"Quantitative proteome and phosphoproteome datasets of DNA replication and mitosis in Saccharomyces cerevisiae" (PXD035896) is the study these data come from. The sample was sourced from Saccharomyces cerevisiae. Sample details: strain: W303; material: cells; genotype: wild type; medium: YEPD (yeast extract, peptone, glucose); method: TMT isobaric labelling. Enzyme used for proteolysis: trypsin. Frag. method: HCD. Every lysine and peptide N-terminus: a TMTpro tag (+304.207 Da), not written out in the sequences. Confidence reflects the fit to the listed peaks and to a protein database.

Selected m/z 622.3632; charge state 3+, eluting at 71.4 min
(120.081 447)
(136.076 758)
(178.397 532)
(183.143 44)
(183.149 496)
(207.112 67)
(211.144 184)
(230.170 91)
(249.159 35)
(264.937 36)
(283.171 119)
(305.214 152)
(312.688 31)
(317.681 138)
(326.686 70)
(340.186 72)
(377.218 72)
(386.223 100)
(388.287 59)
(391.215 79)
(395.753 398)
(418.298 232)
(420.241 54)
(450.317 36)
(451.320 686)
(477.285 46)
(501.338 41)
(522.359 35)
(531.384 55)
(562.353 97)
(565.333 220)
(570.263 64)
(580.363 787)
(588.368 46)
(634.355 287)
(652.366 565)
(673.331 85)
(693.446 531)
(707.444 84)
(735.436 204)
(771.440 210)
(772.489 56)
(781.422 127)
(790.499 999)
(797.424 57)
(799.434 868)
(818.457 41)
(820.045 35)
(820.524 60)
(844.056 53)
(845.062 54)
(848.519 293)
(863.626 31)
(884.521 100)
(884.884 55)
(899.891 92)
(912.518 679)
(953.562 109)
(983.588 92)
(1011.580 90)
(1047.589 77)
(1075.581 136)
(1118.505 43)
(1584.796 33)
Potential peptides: {"LM[+15.9949]SFLYPLEK": "near certain, 99%"}
Modified residues: oxidation on M2
Theoretical neutral mass: 1864.0665 Da
Error: +0.7 ppm
Bond coverage: 9 of 9
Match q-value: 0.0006
Protein: Large ribosomal subunit protein bL28m (MRPL24, P36525)
Stretches of unproven order: none
Explained peaks: y1 451.320 | y2 580.363 | y3 693.446 | y4 790.499 | y4++ 395.753 | y5 953.562 | y5++ 477.285 | b1 418.298 | b2 565.333 | b3 652.366 | b4 799.434 | b5 912.518 | b6 1075.581 | y2-H2O 562.353 | y4-H2O 772.489 | b2-CH4SO 501.338 | b3-CH4SO 588.368 | b3-H2O 634.355 | b4-CH4SO 735.436 | b4-H2O 781.422 | b5-CH4SO 848.519 | b6-CH4SO 1011.580 | a4 771.440 | a5 884.521 | a6 1047.589 | internal PL-CO 183.149 | internal PL 211.144 | internal PLE 340.186 | F immonium 120.081 | Y immonium 136.076 | cleaved tag 305.214